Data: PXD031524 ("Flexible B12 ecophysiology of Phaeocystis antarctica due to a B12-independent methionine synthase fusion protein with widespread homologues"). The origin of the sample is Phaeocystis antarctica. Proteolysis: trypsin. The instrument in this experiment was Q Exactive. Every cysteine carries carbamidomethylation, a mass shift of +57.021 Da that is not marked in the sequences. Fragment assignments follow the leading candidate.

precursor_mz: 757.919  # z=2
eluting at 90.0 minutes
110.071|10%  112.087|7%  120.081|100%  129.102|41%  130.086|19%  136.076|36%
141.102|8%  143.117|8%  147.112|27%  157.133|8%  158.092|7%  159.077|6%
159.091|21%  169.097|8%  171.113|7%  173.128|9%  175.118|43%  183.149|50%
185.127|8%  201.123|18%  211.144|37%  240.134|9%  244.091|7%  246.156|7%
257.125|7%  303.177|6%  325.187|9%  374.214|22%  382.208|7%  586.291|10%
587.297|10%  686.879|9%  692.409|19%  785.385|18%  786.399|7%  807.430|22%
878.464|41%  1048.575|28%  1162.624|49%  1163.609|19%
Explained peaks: 175.118 -> y1 +R, 303.177 -> y2 +Q, 692.409 -> y5 +YII, 807.430 -> y6 +D, 878.464 -> y7 +A, 1048.575 -> y9 +GL, 1162.624 -> y10 +N, 686.879 -> y12++ +PL, 240.134 -> b3 +AAP, 158.092 -> y1-NH3, 325.187 -> PLN internal, 382.208 -> PLNG internal, 112.087 -> imm. R-NH3, 136.076 -> imm. Y
Proposed peptide: AAPLNGLADYIIQR
ID confidence: confident
Modified residues: none
Molecular formula: C68H111N19O20
Monoisotopic mass: 1513.8253 Da
Explained intensity: 37%
Backbone bonds with an ion: 9 of 13
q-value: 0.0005